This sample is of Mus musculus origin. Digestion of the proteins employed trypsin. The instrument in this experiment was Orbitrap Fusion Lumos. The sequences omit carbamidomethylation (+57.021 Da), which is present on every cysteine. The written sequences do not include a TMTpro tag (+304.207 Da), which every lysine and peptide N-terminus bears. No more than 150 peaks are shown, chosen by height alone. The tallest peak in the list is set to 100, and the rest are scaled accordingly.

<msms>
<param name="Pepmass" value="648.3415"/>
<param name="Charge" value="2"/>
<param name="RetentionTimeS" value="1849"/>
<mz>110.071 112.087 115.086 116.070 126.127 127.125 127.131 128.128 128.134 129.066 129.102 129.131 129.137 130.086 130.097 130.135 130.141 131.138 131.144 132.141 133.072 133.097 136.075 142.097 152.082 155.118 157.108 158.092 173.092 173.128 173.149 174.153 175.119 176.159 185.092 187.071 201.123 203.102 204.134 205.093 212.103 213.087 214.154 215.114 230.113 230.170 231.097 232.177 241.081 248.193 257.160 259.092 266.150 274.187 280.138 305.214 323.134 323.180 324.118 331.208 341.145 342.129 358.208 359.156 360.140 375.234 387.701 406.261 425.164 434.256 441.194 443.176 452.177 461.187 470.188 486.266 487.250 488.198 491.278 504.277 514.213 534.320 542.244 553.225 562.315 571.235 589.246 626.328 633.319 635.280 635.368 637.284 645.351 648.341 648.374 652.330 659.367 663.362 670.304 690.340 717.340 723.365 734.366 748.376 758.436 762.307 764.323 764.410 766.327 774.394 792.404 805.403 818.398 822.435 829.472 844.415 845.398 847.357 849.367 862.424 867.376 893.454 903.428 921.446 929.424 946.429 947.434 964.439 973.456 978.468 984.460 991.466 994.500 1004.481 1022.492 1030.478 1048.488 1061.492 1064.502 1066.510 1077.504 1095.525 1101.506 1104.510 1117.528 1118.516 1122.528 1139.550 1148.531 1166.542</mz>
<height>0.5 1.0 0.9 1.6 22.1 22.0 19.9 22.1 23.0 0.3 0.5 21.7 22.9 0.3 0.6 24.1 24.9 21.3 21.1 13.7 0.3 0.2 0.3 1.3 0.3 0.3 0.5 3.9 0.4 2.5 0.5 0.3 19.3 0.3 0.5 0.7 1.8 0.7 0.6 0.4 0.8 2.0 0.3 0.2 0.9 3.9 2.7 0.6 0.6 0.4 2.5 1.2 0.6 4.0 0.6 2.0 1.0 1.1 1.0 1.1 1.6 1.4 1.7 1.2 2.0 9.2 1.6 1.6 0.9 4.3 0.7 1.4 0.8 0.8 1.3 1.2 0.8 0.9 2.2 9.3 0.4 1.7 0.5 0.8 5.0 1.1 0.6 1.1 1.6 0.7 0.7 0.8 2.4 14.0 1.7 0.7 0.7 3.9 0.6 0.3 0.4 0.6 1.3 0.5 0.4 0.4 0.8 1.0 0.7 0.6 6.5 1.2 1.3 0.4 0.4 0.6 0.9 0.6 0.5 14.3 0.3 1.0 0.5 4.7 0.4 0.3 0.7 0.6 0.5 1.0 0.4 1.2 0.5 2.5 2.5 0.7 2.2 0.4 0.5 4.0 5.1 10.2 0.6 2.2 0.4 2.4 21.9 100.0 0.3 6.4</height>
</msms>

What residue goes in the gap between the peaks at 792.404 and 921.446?
The separation is 129.042, consistent with glutamate (E) at residue mass 129.043.

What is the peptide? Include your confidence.
EGATEETVR
Probability correct: 99%

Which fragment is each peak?
- 175.12: y1 +R
- 274.19: y2 +V
- 375.23: y3 +T
- 504.28: y4 +E
- 633.32: y5 +E
- 734.37: y6 +T
- 805.40: y7 +A
- 862.42: y8 +G
- 434.26: b1 +E
- 491.28: b2 +G
- 562.32: b3 +A
- 663.36: b4 +T
- 792.40: b5 +E
- 921.45: b6 +E
- 1022.49: b7 +T
- 157.11: y1-H2O
- 158.09: y1-NH3
- 257.16: y2-NH3
- 358.21: y3-NH3
- 486.27: y4-H2O
- 487.25: y4-NH3
- 717.34: y6-NH3
- 844.42: y8-H2O
- 845.40: y8-NH3
- 645.35: b4-H2O
- 774.39: b5-H2O
- 903.43: b6-H2O
- 1004.48: b7-H2O
- 406.26: a1
- 534.32: a3
- 635.37: a4
- 764.41: a5
- 893.45: a6
- 994.50: a7
- 648.34: p²⁺
- 212.10: internal-GAT-H2O
- 230.11: internal-GAT
- 342.13: internal-TEE-H2O
- 359.16: internal-GATE
- 360.14: internal-TEE
- 461.19: internal-TEET
- 112.09: immonium R-NH3
- 305.21: intact tag
- 126.13: reporter ion
- 127.13: reporter ion
- 127.13: reporter ion
- 128.13: reporter ion
- 128.13: reporter ion
- 129.13: reporter ion
- 129.14: reporter ion
- 130.14: reporter ion
- 130.14: reporter ion
- 131.14: reporter ion
- 131.14: reporter ion
- 132.14: reporter ion

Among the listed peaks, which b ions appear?
b1, b2, b3, b4, b5, b6 and b7.